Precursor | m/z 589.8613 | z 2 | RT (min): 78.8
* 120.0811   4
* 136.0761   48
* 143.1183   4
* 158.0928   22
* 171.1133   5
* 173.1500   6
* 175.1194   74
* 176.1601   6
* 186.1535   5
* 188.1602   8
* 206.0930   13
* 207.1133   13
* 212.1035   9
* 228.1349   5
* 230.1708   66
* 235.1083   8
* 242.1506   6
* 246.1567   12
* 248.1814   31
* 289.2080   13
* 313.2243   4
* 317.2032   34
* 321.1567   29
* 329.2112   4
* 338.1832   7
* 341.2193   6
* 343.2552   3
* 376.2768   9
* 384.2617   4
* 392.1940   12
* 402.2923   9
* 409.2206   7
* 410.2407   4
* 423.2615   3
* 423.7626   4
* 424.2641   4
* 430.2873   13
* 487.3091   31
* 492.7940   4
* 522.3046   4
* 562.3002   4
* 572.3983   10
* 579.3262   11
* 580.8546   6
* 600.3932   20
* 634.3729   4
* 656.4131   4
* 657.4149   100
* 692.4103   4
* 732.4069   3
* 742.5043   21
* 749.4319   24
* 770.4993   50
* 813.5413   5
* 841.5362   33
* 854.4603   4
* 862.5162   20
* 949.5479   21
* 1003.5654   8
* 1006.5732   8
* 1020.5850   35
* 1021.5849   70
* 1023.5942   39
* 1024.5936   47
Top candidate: (+229.16)-SLGLGLAYR
Conf.: very high, 99%
Monoisotopic mass: 1177.7022 Da; Matched intensity: 66%; Bond coverage: 8 of 8; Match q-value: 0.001; From protein: Alpha-internexin (Ina, P46660); Location: 59-67; Taxon: Mus musculus; Measured neutral mass: 1177.708 Da
Fragment assignments:
Imm-Y: 136.0761
LG-CO internal: 143.1183
y1-NH3: 158.0928
LG internal: 171.1133
y1: 175.1194
AY-CO internal: 207.1133
GLG internal: 228.1349
cleaved tag: 230.1708
AY internal: 235.1083
GLA internal: 242.1506
a1: 289.2080
b1: 317.2032
y2-NH3: 321.1567
y2: 338.1832
LGLG internal: 341.2193
y3-NH3: 392.1940
a2: 402.2923
y3: 409.2206
b2: 430.2873
b3: 487.3091
y4: 522.3046
y5-NH3: 562.3002
a4: 572.3983
y5: 579.3262
p-H2O^2: 580.8546
b4: 600.3932
b5: 657.4149
y6: 692.4103
y7-NH3: 732.4069
a6: 742.5043
y7: 749.4319
b6: 770.4993
a7: 813.5413
b7: 841.5362
y8: 862.5162

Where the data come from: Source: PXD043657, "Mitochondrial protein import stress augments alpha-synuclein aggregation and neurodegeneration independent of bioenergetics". Species: Mus musculus. Recorded for this sample: material: spinal cord, Triton X-100 insoluble fraction; extract: 0.5% Triton X-100 insoluble fraction. The digest was prepared with trypsin. Data acquired on Orbitrap Fusion Lumos.